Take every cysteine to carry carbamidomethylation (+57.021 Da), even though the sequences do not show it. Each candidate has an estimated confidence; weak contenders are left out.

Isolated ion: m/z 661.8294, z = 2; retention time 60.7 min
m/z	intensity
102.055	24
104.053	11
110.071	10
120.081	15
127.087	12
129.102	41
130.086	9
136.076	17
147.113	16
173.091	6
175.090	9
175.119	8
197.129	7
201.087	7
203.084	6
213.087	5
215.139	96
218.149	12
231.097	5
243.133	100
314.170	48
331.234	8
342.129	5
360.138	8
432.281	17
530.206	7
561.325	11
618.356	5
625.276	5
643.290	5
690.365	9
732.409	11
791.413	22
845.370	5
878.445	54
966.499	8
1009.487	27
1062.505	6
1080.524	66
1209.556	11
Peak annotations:
147.113 y1
218.149 y2
331.234 y3
432.281 y4
561.325 y5
690.365 y6
791.413 y7
878.445 y8
1009.487 y9
1080.524 y10
1209.556 y11
243.133 b2
314.170 b3
129.102 y1-H2O
130.086 y1-NH3
1062.505 y10-H2O
215.139 a2
173.091 EA-CO internal
175.090 AM-CO internal
201.087 EA internal
203.084 AM internal
213.087 TE-H2O internal
231.097 TE internal
342.129 TEE-H2O internal
360.138 TEE internal
102.055 Imm-E
104.053 Imm-M
Candidate peptides:
  LEAMSTEETLAK [secure]
Mods: none
Chemical formula: C55H95N13O22S
Calculated monoisotopic mass: 1321.6435 Da
Matched intensity: 85%
Cleavages seen: 11 of 11
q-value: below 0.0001
Protein match: Cyclin-Y,Cyclin-Y-like protein 1,Cyclin-Y-like protein 1-B,Cyclin-Y-like protein 2,Cyclin-Y-like protein 1-A,Putative cyclin-Y-like protein 3 (MEDL_48737, A0A8S3TRR8)
Residues: 322-333
Order not fixed by the main ion series: none

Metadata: The specimen is from Mytilus edulis. The sample: material: digestive gland mitochondria; extract: phosphoprotein enrichment; treatment: hypoxia-reoxygenation (10 min anoxia, 15 min reoxygenation). Proteins were digested with trypsin. The measurements were made on Q Exactive.